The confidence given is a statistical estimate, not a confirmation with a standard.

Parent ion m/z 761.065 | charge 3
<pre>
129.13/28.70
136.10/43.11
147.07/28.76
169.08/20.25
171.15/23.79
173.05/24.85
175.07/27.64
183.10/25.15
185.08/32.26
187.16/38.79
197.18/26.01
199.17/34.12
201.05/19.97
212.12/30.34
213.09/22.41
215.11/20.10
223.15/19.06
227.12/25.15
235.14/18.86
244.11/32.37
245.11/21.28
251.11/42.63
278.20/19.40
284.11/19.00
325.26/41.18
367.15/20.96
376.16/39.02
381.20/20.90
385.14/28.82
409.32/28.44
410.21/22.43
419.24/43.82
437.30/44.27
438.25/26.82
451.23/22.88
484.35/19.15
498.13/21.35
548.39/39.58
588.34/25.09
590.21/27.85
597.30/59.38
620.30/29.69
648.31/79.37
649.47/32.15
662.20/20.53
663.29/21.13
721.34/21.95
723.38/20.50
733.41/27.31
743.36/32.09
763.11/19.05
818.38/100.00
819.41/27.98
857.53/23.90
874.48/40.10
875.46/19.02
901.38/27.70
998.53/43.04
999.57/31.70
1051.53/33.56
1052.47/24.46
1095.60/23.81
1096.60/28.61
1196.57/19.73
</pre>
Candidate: HLSVPNIIITPPT[Phospho]PTGMGLSR
Reliability: 98%
Lower-ranked matches: n/a
Modified residues: phosphorylation on T13 | Calculated monoisotopic mass: 2280.1701 Da | Matched intensity: 46% | Bonds covered: 10 of 20 | Measured neutral mass: 2280.173 Da
Marked peaks: y1 = 175.07, y6 = 620.30, y7 = 721.34, y8 = 818.38, y10 = 1096.60, y11^2+ = 597.30, b2 = 251.11, b4 = 437.30, b6 = 648.31, b7^2+ = 381.20, y2-H2O = 244.11, y9-H3PO4 = 901.38, y9-H3PO4^2+ = 451.23, y11-H2O^2+ = 588.34, y12-H3PO4 = 1196.57, b4-H2O = 419.24, b7-H2O = 743.36, b8-NH3 = 857.53, b13-H2O^2+ = 723.38, a2 = 223.15, a7 = 733.41, y11-H3PO4^2+ or y10^2+ = 548.39, b8 or y16^2+ = 874.48, b6 iso1 = 649.47, y8 iso1 = 819.41

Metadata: Sample origin: Mus musculus. Run on Orbitrap Fusion Lumos. Low-resolution MS/MS; allow 0.5 m/z on fragment masses.